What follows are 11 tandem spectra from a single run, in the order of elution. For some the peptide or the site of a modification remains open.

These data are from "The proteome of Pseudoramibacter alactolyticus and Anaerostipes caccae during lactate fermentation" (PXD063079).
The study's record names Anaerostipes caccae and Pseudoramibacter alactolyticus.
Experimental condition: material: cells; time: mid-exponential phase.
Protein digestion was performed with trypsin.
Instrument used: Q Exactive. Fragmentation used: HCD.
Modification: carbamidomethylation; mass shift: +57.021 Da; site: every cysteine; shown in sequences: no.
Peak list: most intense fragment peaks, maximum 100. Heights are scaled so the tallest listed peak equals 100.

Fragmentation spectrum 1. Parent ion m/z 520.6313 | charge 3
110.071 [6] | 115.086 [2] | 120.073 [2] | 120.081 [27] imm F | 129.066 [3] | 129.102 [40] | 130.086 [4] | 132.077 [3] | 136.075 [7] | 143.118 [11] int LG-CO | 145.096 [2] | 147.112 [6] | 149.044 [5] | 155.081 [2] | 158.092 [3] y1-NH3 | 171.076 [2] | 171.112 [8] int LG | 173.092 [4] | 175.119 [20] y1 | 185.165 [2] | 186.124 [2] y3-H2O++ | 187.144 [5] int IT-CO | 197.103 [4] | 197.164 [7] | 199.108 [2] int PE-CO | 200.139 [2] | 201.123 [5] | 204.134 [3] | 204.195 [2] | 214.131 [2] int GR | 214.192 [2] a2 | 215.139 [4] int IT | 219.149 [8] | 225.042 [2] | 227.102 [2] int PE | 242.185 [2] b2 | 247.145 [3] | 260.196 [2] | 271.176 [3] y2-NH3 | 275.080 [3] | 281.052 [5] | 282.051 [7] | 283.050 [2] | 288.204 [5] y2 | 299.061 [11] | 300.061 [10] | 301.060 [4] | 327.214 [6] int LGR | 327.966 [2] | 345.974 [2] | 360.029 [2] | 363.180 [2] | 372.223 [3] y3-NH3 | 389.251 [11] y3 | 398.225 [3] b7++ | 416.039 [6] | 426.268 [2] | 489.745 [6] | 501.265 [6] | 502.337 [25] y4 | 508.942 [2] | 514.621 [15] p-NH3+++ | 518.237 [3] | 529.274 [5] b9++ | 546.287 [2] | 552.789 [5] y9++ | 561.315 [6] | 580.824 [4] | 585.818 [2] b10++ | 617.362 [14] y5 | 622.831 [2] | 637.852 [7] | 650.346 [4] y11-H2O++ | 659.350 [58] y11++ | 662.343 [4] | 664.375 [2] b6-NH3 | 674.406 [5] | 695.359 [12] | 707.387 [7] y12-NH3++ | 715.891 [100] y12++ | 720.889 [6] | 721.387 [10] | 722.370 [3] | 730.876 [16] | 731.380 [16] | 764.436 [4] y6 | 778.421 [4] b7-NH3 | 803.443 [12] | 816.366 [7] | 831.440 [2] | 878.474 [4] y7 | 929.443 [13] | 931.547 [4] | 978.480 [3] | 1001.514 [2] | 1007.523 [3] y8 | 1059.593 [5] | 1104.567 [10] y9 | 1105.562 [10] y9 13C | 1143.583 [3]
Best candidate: KLGRPENFDITIR selected as M+1 [almost certain, 99%]
Protein match: Formate--tetrahydrofolate ligase (fhs, B0MJ48)
Organism: Anaerostipes caccae

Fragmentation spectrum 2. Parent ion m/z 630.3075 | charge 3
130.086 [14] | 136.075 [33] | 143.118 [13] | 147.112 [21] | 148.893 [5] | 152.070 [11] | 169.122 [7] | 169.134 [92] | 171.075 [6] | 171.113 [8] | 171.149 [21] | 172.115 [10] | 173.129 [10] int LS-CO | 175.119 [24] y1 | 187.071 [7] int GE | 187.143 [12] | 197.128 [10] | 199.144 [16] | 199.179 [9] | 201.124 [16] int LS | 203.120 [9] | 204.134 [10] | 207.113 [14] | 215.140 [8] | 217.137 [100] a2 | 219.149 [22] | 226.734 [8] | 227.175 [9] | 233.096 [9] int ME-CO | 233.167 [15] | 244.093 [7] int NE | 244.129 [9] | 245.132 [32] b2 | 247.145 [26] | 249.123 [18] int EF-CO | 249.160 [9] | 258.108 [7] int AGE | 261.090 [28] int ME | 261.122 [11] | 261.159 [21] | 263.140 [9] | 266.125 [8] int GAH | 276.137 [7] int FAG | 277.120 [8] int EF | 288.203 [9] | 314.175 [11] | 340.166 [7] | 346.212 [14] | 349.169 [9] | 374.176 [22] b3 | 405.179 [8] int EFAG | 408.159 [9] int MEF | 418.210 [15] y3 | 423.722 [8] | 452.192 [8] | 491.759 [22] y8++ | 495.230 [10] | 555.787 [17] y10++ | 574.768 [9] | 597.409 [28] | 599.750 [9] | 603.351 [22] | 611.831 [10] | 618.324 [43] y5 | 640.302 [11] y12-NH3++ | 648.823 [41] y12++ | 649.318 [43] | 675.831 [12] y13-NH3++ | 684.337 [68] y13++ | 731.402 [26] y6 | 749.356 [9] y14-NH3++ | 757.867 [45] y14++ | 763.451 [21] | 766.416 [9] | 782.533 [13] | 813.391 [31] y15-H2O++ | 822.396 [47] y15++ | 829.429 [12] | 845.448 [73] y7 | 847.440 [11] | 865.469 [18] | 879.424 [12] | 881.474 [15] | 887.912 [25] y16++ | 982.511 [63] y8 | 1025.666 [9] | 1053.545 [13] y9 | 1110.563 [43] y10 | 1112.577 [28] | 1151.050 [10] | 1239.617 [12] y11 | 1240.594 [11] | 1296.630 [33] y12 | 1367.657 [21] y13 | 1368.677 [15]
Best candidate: IMEFAGEGAHNLSINER selected as M+1 [almost certain, 99%]
Protein match: 3-isopropylmalate dehydratase large subunit (leuC, B0MIT8)
Organism: Anaerostipes caccae

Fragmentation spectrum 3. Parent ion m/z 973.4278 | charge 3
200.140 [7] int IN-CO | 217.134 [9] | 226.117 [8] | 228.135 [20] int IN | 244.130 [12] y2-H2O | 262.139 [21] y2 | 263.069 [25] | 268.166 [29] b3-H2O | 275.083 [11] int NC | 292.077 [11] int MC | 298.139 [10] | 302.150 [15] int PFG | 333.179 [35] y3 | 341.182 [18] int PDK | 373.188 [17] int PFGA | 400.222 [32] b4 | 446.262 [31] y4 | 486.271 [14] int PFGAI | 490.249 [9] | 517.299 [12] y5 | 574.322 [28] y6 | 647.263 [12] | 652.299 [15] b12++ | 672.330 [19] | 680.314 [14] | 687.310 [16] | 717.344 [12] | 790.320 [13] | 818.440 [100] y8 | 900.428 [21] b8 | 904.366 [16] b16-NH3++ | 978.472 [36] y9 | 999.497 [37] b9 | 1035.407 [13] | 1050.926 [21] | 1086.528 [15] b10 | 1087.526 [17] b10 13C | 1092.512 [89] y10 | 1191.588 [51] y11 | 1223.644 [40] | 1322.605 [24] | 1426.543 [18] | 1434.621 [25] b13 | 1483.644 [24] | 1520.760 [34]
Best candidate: ATINPDKCVSCGMCMVNCPFGAIADK selected as M+2 [almost certain, 99%]
Protein match: 4Fe-4S binding domain protein (ANACAC_03651, B0MJ46)
Organism: Anaerostipes caccae

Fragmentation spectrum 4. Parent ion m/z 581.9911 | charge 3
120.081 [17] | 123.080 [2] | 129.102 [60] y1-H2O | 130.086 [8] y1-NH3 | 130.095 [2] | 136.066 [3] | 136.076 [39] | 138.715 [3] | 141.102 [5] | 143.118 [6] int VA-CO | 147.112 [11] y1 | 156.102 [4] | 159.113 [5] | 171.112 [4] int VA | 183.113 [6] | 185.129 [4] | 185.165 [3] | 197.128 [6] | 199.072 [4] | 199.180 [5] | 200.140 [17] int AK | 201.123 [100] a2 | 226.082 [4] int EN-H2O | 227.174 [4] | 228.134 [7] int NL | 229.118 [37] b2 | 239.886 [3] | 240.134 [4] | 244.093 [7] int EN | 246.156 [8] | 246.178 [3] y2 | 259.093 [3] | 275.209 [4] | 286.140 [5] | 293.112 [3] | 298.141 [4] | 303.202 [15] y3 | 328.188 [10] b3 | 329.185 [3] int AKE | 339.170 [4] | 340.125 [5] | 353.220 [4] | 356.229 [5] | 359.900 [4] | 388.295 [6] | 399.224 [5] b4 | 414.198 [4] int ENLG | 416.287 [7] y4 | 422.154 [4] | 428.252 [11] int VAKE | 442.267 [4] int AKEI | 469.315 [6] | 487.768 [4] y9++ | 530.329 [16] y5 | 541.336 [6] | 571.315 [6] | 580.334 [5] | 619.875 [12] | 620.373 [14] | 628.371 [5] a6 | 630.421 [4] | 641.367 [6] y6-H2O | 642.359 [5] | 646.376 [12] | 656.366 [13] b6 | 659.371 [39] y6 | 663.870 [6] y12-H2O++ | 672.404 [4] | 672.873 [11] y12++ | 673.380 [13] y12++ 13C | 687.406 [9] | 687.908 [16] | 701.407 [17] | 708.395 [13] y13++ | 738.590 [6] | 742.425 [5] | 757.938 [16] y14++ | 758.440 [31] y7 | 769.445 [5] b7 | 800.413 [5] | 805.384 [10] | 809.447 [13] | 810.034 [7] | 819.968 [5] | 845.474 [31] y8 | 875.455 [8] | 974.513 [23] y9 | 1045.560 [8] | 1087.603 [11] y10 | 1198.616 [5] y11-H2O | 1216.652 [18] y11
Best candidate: DLVAKEIESVENLGVK selected as M+1 [almost certain, 99%]
Protein match: Glutamate synthase (NADPH), homotetrameric (gltA, B0MGB5)
Organism: Anaerostipes caccae

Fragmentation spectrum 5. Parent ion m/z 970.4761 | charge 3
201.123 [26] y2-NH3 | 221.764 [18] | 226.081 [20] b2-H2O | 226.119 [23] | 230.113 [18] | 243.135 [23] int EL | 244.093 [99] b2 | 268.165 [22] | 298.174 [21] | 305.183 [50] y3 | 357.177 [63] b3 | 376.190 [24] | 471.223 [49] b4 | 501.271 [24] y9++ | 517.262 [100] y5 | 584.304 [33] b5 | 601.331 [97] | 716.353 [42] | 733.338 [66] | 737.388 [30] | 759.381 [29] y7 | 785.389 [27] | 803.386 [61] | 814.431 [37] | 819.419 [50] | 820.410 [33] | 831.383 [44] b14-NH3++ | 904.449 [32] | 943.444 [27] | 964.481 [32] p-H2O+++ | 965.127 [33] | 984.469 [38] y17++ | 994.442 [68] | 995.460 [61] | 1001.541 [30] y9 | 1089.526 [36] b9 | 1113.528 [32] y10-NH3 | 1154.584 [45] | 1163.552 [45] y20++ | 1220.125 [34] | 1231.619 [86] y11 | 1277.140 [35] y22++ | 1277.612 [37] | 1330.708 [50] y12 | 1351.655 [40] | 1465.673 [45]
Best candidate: NELNIDKDFFN(+0.98)DIVTENKELPDSAK [less likely, 30%] or NELNIDKDFFNDIVTENKELPDSAK selected as M+1 [less likely, 10%]
Either deamidation, or the instrument picked a heavier isotope.

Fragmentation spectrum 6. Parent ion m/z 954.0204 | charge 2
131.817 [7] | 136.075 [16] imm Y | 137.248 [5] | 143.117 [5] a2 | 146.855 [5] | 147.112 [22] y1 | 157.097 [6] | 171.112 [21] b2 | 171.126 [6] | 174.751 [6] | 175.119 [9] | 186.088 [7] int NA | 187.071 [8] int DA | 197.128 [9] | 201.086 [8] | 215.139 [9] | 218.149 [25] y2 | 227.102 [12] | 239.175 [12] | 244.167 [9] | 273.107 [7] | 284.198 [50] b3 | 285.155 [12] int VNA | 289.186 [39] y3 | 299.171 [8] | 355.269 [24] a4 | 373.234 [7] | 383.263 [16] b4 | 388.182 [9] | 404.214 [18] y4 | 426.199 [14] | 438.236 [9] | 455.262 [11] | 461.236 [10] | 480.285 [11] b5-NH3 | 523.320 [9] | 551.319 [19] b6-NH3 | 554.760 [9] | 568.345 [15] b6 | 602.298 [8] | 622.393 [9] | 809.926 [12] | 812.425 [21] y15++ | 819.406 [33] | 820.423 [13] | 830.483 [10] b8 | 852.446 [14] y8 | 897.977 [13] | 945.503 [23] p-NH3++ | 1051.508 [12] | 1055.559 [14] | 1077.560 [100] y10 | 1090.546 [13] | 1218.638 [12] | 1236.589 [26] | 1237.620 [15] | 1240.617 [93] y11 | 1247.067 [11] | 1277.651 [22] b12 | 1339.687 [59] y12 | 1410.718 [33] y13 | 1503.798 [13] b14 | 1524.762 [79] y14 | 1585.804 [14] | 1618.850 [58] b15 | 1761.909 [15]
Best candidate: IGLVNAVYPQAELLDAAK with a sodium ion in place of a proton (+21.982 Da); the site is not settled [highly likely, 90%]
Protein match: short-chain-enoyl-CoA hydratase (crt, B0M9N3)
Organism: Anaerostipes caccae

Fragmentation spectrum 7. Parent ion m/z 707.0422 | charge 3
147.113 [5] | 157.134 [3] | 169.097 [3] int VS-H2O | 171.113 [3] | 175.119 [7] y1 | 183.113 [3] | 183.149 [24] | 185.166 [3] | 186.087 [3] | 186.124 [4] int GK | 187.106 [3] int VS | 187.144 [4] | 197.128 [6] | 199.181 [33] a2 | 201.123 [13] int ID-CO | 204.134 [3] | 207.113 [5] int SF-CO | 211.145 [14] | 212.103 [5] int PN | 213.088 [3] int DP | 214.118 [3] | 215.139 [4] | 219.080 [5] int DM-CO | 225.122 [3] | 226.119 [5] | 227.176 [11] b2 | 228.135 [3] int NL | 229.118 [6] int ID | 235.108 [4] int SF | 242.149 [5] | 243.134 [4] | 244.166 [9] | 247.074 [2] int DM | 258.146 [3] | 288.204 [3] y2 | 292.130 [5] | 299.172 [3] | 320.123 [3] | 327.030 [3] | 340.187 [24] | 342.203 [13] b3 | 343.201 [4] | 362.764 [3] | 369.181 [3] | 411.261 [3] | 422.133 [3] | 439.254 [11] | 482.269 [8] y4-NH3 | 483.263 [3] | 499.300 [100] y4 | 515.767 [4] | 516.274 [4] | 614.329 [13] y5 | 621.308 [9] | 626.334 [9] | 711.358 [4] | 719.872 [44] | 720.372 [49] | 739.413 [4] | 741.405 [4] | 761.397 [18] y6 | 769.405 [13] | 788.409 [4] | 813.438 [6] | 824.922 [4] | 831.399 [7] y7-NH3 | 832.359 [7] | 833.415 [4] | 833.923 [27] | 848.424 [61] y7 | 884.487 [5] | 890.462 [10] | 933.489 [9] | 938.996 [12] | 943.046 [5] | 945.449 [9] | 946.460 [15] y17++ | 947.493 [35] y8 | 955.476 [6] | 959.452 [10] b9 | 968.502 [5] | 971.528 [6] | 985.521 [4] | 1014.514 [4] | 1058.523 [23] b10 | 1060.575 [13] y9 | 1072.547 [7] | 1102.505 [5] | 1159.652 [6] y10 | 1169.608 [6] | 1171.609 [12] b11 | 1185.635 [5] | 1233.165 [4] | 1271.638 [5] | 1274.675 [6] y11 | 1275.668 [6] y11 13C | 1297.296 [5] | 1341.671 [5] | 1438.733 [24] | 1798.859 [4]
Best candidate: LIDMAN(+0.98)GKDVLVSFDPNLR selected as M+1 [highly likely, 90%]
Protein match: Kinase, PfkB family (ANACAC_00494, B0MAB9)
Organism: Anaerostipes caccae

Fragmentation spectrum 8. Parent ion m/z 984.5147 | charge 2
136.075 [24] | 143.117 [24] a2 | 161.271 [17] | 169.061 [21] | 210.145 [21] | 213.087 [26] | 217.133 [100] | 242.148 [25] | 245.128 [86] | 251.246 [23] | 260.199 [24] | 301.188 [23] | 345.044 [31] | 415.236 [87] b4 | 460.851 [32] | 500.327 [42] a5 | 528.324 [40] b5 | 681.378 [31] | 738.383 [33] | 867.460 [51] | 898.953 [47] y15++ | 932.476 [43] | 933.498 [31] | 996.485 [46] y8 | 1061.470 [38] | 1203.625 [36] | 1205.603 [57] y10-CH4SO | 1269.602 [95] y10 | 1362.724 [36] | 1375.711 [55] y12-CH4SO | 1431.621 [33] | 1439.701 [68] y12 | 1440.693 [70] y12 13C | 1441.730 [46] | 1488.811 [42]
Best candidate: GIPFLGICLGQQIM(+15.99)FEK selected as M+1 [highly likely, 85%]
Protein match: Imidazole glycerol phosphate synthase subunit HisH (hisH, B0MA10)
Organism: Anaerostipes caccae

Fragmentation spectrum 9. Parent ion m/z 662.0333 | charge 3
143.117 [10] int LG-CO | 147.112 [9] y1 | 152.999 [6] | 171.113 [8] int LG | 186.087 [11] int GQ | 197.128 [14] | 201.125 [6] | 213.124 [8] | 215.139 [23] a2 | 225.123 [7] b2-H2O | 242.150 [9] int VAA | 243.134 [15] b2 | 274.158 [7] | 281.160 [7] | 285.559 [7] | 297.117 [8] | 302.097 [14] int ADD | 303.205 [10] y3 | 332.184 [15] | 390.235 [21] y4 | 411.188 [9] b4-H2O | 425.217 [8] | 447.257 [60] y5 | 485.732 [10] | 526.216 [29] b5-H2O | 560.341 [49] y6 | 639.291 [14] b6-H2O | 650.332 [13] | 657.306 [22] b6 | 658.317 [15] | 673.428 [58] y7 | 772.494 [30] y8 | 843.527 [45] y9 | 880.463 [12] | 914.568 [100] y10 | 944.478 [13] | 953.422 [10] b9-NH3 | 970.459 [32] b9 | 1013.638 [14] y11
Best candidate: ELADDLGQQVAAVLLGSGVK selected as M+1 [almost certain, 99%]
Protein match: Electron transfer flavoprotein FAD-binding domain protein (etfA, B0MA94)
Organism: Anaerostipes caccae

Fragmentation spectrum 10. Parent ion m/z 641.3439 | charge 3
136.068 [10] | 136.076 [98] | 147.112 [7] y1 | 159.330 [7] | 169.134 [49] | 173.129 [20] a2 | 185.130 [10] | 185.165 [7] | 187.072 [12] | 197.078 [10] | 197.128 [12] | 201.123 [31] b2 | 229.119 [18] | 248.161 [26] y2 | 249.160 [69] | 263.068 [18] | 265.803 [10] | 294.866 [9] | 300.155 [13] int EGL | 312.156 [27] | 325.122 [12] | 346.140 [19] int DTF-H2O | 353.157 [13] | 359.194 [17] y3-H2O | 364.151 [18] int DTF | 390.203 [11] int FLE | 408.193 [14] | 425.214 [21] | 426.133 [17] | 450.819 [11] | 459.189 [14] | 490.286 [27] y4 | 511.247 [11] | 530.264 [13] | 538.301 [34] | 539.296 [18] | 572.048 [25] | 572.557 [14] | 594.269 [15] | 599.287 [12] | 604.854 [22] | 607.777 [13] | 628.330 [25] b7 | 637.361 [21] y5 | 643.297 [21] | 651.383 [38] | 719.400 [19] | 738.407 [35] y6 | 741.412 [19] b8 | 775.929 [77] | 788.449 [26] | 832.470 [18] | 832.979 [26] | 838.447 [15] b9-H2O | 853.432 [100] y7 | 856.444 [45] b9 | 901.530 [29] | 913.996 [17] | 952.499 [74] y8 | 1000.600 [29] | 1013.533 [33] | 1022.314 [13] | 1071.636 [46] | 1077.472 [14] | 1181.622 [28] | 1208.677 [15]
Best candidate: VTGEGLALDIVDTFLETK selected as M+1 [almost certain, 99%]
Protein match: Ribose-5-phosphate isomerase B (rpiB, B0MFN5)
Organism: Anaerostipes caccae

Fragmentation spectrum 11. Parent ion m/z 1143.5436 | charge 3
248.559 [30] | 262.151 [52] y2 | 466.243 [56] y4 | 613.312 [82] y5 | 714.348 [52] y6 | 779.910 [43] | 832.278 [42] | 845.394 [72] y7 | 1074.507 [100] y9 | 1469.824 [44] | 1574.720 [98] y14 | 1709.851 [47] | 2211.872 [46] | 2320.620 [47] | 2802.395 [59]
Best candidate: AALLANEIAEEAEFFSFGTNDLTQMTFGFSR selected as M+1 [less likely, 35%] or AALLAN(+0.98)EIAEEAEFFSFGTNDLTQMTFGFSR [less likely, 25%]
Either deamidation, or the instrument picked a heavier isotope.